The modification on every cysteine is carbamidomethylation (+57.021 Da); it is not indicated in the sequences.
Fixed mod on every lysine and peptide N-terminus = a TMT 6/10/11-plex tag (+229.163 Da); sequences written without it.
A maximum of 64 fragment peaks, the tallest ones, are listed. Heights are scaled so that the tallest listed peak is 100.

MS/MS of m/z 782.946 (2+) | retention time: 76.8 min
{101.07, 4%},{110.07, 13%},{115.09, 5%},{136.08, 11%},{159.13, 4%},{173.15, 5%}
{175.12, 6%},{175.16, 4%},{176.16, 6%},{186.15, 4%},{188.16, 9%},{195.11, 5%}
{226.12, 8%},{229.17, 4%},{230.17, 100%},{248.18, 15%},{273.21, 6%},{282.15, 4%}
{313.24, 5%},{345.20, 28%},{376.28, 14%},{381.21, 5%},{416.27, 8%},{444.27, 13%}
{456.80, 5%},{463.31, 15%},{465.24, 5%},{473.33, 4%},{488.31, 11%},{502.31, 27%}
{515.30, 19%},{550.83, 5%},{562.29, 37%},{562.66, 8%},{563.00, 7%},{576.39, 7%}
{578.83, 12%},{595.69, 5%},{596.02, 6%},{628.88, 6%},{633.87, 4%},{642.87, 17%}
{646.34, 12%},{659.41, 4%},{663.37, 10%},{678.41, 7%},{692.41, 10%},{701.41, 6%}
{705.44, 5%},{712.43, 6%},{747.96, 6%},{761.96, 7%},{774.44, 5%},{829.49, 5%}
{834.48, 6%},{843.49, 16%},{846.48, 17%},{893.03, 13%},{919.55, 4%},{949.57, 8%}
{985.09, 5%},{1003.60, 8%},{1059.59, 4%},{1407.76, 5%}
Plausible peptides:
* DVAMKPPSVY (0.99)
Modified residues: only the fixed ones
Elemental formula: C66[13C]8H119N13[15N]2O19S
Explained intensity: 49%
Bonds covered: 8 of 9
Neutral mass: 1563.877 Da
Order not fixed by the main ion series: P7-S8
Ion assignments: imm. Y (136.08), cleaved tag (230.17), int(PPS) (282.15), b1 (345.20), int(PPSV) (381.21), a2 (416.27), b2 (444.27), y4 (465.24), b5^2 (502.31), b3 (515.30), b6^2 (550.83), y5 (562.29), b8-18^2 (633.87), b8^2 (642.87), b4 (646.34), int(VAMK) (659.41), b9^2 (692.41), y6 (919.55), b5 (1003.60)

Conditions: The sample is from Bos taurus. Experimental condition: material: serum. Proteins were proteolysed with trypsin. What were the spectra measured on? Q Exactive.